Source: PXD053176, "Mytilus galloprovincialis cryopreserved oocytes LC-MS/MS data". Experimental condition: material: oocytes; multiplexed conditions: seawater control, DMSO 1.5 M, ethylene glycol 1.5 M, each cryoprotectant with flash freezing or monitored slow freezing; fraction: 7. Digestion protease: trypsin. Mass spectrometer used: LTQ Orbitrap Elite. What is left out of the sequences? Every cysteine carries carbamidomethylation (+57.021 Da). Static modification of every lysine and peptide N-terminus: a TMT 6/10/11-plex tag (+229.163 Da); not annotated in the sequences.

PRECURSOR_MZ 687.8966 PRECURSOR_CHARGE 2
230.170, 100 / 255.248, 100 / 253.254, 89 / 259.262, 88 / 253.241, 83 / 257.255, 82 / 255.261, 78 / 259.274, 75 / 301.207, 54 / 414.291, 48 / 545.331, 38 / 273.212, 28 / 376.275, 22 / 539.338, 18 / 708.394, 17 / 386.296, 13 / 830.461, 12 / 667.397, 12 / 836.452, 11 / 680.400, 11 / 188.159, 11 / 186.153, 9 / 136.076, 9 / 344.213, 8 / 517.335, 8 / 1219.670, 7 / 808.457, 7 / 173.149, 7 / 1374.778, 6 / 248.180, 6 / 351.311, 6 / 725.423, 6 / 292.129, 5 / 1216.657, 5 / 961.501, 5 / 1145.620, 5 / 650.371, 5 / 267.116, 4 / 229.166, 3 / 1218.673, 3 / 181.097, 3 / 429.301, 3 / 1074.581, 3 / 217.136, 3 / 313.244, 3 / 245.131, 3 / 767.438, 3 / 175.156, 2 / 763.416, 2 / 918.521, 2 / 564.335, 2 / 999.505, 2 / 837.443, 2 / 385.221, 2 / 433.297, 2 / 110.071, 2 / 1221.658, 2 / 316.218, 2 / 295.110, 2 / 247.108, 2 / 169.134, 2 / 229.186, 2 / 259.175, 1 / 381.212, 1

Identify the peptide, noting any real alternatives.
ALMYQYK
ID confidence: very strong, 99%

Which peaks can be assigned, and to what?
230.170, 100 cleaved tag / 255.248, 100 ? / 253.254, 89 ? / 259.262, 88 ? / 253.241, 83 ? / 257.255, 82 ? / 255.261, 78 ? / 259.274, 75 ? / 301.207, 54 b1 / 414.291, 48 b2 / 545.331, 38 b3 / 273.212, 28 a1 / 376.275, 22 y1 / 539.338, 18 y2 / 708.394, 17 b4 / 386.296, 13 a2 / 830.461, 12 y4 / 667.397, 12 y3 / 836.452, 11 b5 / 680.400, 11 a4 / 188.159, 11 ? / 186.153, 9 ? / 136.076, 9 immonium Y / 344.213, 8 ? / 517.335, 8 a3 / 1219.670, 7 ? / 808.457, 7 a5 / 173.149, 7 ? / 1374.778, 6 precursor / 248.180, 6 ? / 351.311, 6 ? / 725.423, 6 ? / 292.129, 5 ? / 1216.657, 5 ? / 961.501, 5 y5 / 1145.620, 5 ? / 650.371, 5 y3-NH3 / 267.116, 4 ? / 229.166, 3 ? / 1218.673, 3 ? / 181.097, 3 ? / 429.301, 3 ? / 1074.581, 3 y6 / 217.136, 3 ? / 313.244, 3 ? / 245.131, 3 ? / 767.438, 3 ? / 175.156, 2 ? / 763.416, 2 ? / 918.521, 2 ? / 564.335, 2 ? / 999.505, 2 ? / 837.443, 2 ? / 385.221, 2 ? / 433.297, 2 ? / 110.071, 2 ? / 1221.658, 2 ? / 316.218, 2 ? / 295.110, 2 ? / 247.108, 2 ? / 169.134, 2 ? / 229.186, 2 ? / 259.175, 1 ? / 381.212, 1 ?

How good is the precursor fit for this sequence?
m/z (calc) = 687.8964; error = +0.3 ppm.

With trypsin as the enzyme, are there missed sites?
Count: 0.

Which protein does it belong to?
Uncharacterized protein (MGAL_10B045582, A0A8B6F658), residues 59 to 65.

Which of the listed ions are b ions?
b1, b2, b3, b4 and b5.